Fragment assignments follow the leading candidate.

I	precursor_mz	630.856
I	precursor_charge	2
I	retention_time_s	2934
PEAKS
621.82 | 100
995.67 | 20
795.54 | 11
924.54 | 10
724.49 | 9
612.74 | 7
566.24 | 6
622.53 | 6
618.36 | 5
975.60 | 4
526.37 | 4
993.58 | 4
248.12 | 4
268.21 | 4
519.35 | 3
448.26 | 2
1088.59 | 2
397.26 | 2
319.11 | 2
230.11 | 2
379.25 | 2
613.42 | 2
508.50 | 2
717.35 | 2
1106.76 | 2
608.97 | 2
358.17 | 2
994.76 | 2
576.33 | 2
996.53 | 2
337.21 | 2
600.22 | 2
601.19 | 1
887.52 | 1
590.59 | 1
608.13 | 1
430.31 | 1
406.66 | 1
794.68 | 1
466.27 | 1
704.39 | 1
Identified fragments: 621.82 -> parent-H2O++, 995.67 -> y9, 795.54 -> y7, 924.54 -> y8, 724.49 -> y6, 618.36 -> b6-H2O, 975.60 -> b9-H2O, 526.37 -> y4, 993.58 -> b9, 248.12 -> b2-H2O, 268.21 -> y2, 519.35 -> b5-H2O, 448.26 -> b4-H2O, 1088.59 -> b10-H2O, 397.26 -> y3, 994.76 -> b9 isotope, 996.53 -> y9 isotope
Top candidate: EK[Label:13C(6)15N(2)]AEAVVEEIK[Label:13C(6)15N(2)]
Certainty: near certain, 99%
Alternatives: -
Chemical formula: C42[13C]12H93N9[15N]4O20; Share of listed intensity explained: 79%; Backbone bonds with an ion: 7 of 10

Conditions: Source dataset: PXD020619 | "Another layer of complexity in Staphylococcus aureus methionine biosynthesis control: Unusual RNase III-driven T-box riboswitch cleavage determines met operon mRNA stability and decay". The sample was prepared from Staphylococcus aureus subsp. aureus str. Newman. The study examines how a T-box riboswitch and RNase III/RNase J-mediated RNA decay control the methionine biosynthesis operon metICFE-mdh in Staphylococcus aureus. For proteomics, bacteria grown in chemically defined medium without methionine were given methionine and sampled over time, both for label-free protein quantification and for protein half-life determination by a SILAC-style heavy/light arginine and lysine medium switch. Digested with trypsin. Fragmentation = CID. MS2 resolution: low (0.5 m/z tolerance).